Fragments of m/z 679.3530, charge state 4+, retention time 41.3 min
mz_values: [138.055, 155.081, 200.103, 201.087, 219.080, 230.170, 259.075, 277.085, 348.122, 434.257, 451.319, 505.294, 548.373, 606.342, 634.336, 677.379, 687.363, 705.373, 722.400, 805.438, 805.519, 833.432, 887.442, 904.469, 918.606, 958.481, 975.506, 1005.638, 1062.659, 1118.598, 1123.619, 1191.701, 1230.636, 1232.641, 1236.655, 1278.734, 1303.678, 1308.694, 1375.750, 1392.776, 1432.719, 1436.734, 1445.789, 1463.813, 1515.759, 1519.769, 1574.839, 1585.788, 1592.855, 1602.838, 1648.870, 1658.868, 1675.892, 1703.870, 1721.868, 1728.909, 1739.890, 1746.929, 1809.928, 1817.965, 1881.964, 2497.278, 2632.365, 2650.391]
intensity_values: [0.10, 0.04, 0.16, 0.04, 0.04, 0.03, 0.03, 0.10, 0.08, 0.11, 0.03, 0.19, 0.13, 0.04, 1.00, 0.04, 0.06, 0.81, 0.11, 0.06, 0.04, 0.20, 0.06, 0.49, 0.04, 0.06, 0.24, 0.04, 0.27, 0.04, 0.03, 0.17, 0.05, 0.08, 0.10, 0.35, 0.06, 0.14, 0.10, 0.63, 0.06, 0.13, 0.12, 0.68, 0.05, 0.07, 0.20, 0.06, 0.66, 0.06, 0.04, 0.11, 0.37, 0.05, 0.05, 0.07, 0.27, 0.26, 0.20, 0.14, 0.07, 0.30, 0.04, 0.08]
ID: [+304.2071]-EAEAQAAM[+15.9949]EANSEGSLTRPK[+304.2071] 99%
Modified residues: a TMTpro tag on the N-terminus, oxidation on M8 and a TMTpro tag on K20; Calculated monoisotopic mass: 2713.3838 Da; Bonds covered: 18 of 19; Source protein: Complexin-1 (Cplx1, P63041); Residues whose order the peaks leave open: T17-R18
Ions assigned:
m/z 451.319: y1
m/z 548.373: y2
m/z 805.519: y4
m/z 918.606: y5
m/z 1005.638: y6
m/z 1062.659: y7
m/z 1191.701: y8
m/z 1278.734: y9
m/z 1392.776: y10
m/z 1463.813: y11
m/z 1592.855: y12
m/z 1739.890: y13
m/z 1881.964: y15
m/z 434.257: b1
m/z 505.294: b2
m/z 634.336: b3
m/z 705.373: b4
m/z 833.432: b5
m/z 904.469: b6
m/z 975.506: b7
m/z 1375.750: y10-NH3
m/z 1574.839: y12-H2O
m/z 1675.892: y13-CH4SO
m/z 1721.868: y13-H2O
m/z 1746.929: y14-CH4SO
m/z 1817.965: y15-CH4SO
m/z 687.363: b4-H2O
m/z 887.442: b6-NH3
m/z 958.481: b7-NH3
m/z 606.342: a3
m/z 677.379: a4
m/z 805.438: a5
m/z 200.103: AQ internal
m/z 201.087: AE internal
m/z 219.080: AM[+15.9949] internal
m/z 259.075: M[+15.9949]E-H2O internal
m/z 277.085: M[+15.9949]E internal
m/z 348.122: AM[+15.9949]E internal

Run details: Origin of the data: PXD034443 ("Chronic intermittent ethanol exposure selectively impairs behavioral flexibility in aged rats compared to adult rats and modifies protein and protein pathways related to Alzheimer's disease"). Origin (species): Rattus norvegicus. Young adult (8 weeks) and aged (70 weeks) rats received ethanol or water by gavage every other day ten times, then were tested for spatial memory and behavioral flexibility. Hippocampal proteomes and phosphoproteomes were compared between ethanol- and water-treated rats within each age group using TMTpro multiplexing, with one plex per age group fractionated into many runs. Protease used: trypsin. Instrument = Q Exactive HF.